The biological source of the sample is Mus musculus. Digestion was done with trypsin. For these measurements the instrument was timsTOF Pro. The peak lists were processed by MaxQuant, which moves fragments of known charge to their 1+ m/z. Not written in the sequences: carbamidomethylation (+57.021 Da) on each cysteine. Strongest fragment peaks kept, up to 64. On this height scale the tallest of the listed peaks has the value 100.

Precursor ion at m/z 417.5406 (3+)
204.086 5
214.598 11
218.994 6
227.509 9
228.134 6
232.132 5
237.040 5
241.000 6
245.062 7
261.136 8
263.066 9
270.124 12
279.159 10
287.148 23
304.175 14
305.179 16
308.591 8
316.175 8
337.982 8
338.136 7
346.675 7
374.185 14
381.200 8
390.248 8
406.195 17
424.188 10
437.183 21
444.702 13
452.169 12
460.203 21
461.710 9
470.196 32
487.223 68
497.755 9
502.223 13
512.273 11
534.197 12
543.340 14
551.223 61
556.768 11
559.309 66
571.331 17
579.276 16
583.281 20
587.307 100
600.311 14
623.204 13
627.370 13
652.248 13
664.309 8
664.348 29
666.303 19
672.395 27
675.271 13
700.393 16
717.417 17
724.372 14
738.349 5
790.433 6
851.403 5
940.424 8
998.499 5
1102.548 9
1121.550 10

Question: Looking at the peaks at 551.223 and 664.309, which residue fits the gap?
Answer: Gap 113.086: leucine or isoleucine (L/I), residue mass 113.084.

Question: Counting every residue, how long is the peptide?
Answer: Length: 9 residues.

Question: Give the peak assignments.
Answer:
y3 437.183
y4 551.223
y5 664.309
b2 304.175
b4 587.307
b5 700.393
y4-CH4SO 487.223
y4-NH3 534.197
y5-CH4SO 600.311
b2-NH3 287.148
a4 559.309
a5 672.395

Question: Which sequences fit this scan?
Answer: FRPWLNM(+15.99)DR
Reliability: firm, 98%

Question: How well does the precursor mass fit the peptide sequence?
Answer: Calculated m/z 417.5415 implies an error of -2.1 ppm.

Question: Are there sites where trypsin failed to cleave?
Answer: None.